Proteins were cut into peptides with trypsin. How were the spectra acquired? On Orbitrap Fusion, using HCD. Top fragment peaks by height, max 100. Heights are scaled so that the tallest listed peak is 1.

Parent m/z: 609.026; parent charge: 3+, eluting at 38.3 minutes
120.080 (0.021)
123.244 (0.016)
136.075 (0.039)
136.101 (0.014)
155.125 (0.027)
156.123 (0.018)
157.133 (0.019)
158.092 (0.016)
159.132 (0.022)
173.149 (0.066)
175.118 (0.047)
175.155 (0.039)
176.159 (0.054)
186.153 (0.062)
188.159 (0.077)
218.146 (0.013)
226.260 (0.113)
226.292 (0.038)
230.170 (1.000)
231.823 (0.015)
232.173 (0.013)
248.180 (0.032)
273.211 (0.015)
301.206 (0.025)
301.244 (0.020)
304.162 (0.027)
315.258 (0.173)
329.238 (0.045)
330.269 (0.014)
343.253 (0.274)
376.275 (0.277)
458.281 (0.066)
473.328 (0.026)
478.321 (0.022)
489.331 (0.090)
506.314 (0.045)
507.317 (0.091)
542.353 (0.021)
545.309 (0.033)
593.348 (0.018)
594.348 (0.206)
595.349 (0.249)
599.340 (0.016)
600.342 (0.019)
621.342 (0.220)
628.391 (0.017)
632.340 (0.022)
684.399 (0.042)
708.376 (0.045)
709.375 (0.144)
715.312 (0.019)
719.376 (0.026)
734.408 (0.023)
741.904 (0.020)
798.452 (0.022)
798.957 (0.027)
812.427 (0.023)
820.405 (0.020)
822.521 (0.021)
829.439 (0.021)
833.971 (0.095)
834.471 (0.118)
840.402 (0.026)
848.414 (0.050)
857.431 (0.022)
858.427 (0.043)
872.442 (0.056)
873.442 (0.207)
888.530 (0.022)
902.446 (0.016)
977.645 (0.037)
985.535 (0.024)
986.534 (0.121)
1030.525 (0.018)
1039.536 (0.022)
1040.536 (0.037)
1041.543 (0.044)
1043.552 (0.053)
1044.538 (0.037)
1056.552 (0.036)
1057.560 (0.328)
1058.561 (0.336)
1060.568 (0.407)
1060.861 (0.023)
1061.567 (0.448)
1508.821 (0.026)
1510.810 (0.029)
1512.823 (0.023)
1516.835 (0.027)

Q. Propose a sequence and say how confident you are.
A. (tmt)-LDSSSEPFK(tmt)K(tmt)
Chance of being right: 0.99

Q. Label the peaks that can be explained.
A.
| m/z | ion |
|---|---|
| 120.08 | F immonium |
| 230.17 | intact tag |
| 315.26 | a1 |
| 343.25 | b1 |
| 376.28 | y1 |
| 458.28 | b2 |
| 489.33 | y4^2 |
| 545.31 | b3 |
| 632.34 | b4 |
| 684.40 | y8^2 |
| 719.38 | b5 |
| 741.90 | y9^2 |
| 848.41 | b6 |
| 977.65 | y4 |

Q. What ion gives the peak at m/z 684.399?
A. The ion at m/z 684.399 is y8^2, corresponding to the last 8 residues (SSSEPFKK), charge 2+.

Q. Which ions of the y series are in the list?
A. y1, y4, y8 and y9.

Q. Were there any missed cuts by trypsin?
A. 1 found, after K9.

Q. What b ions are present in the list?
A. b1, b2, b3, b4, b5 and b6.